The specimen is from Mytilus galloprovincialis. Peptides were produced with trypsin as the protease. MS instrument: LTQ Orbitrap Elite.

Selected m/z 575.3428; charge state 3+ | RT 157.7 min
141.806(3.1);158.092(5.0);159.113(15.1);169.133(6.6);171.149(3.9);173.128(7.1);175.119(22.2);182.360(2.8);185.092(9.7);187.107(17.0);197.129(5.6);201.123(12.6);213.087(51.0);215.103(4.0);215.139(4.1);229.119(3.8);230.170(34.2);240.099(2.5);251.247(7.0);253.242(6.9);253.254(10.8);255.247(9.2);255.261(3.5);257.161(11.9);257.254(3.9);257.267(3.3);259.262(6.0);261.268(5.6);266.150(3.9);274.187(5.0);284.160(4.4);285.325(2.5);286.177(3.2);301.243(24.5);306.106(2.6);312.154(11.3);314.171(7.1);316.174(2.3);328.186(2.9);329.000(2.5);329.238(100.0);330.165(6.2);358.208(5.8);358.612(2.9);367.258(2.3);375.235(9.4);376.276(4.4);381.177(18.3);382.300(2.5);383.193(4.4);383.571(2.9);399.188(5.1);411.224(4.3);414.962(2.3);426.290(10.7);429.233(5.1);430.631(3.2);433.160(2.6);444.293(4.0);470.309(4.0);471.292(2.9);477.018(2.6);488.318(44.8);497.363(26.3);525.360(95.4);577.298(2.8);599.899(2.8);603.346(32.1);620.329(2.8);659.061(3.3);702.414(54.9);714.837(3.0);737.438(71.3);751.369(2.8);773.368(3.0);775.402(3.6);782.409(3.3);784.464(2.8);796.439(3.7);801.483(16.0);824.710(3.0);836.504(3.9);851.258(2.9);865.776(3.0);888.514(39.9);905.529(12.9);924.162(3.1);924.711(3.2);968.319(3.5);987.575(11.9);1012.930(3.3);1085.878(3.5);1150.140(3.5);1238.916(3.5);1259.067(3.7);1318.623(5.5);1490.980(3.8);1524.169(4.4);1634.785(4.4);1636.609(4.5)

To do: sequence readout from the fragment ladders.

The neutral mass calculated from the precursor m/z 575.3428 and charge 3+ is 1723.007 Da.

We read the y series from the C-terminus, starting from water plus a proton (19.018):
y1 175.119: +156.101 = R
y2 274.187: +99.068 = V
y3 375.235: +101.048 = T
y4 488.318: +113.083 = L/I
y5 603.346: +115.028 = D
y6 702.414: +99.068 = V
y7 801.483: +99.069 = V
y8 888.514: +87.031 = S
y9 987.575: +99.061 = V
From the last y ion to the whole peptide (MH+): 736.44 = an unresolved gap

b ladder from the N-terminus, baseline proton = 1.007:
b1 329.238: +328.231 = V with the terminal +229.16
b2 426.290: +97.052 = P
b3 525.360: +99.070 = V
b5 737.438: +212.078 = a mass that would fit D + P
b6 836.504: +99.066 = V

Together the steps give (tmt)-VPV{212.078}VSVVDLTVR, with each open stretch written as its mass. Each L may be isoleucine.

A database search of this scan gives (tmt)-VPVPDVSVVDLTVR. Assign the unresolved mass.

212.078 = PD (calculated 212.080)
The peptide's calculated mass is 1723.008 Da.

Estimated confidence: 0.99
Matched peaks:
175.119 → y1
274.187 → y2
375.235 → y3
488.318 → y4
603.346 → y5
702.414 → y6
801.483 → y7
888.514 → y8
987.575 → y9
329.238 → b1
426.290 → b2
525.360 → b3
737.438 → b5
836.504 → b6
158.092 → y1-NH3
257.161 → y2-NH3
358.208 → y3-NH3
470.309 → y4-H2O
471.292 → y4-NH3
905.529 → b7-H2O
301.243 → a1
497.363 → a3
159.113 → int VS-CO
169.133 → int PV-CO
173.128 → int TV-CO
185.092 → int PD-CO
187.107 → int VS
197.129 → int PV
201.123 → int TV
213.087 → int PD
215.103 → int DV
215.139 → int LT
229.119 → int DL
286.177 → int VSV
312.154 → int VPD
314.171 → int VVD
328.186 → int VDL
330.165 → int DLT
399.188 → int PDVS
411.224 → int VPDV
429.233 → int VDLT
230.170 → intact tag